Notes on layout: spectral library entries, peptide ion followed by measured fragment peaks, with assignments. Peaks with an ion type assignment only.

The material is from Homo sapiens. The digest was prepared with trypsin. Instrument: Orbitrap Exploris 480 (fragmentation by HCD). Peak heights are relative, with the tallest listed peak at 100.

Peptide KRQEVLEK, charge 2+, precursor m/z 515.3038
129.102	100 (y1-H2O)
883.497	81 (b7)
147.112	76 (y1)
754.456	69 (b6)
258.143	57 (y2-H2O)
130.086	54 (y1-NH3)
641.369	47 (b5)
726.459	39 (a6)
276.154	30 (y2)
542.303	29 (b4)
855.502	25 (a7)
506.792	24 (precursor-NH3++)
506.303	20 (precursor-H2O++)
901.509	20 (y7)
389.239	14 (y3)
442.249	12 (b7++)
451.260	11 (y7++)
377.734	11 (b6++)
737.435	9 (b6-NH3)
321.190	8 (b5++)
866.476	8 (b7-NH3)
624.348	7 (b5-NH3)
243.135	6 (internal-LE)
129.114	5 (imm(R))
268.177	5 (b2-NH3)
488.309	4 (y4)
745.420	4 (y6)
525.276	4 (b4-NH3)
271.656	4 (b4++)
285.204	4 (b2)
215.138	4 (internal-LE-CO)
112.087	3 (imm(R-NH3))
312.682	3 (b5-NH3++)
Conf.: 99%

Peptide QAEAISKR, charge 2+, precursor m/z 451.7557
442.751	100 (precursor-H2O++)
175.118	80 (y1)
703.408	56 (y6)
390.245	55 (y3)
574.365	42 (y5)
503.328	34 (y4)
774.440	33 (y7)
312.117	30 (b3-NH3)
182.092	20 (b2-H2O)
383.154	15 (b4-NH3)
183.076	15 (b2-NH3)
343.205	14 (y6-H2O++)
172.107	14 (a2)
287.687	12 (y5++)
112.086	10 (imm(R-NH3))
200.102	9 (b2)
685.398	8 (y6-H2O)
303.215	8 (y2)
158.092	7 (y1-NH3)
311.134	6 (b3-H2O)
373.218	5 (y3-NH3)
382.171	5 (b4-H2O)
252.169	4 (y4++)
329.144	4 (b3)
686.387	4 (y6-NH3)
Conf.: 99%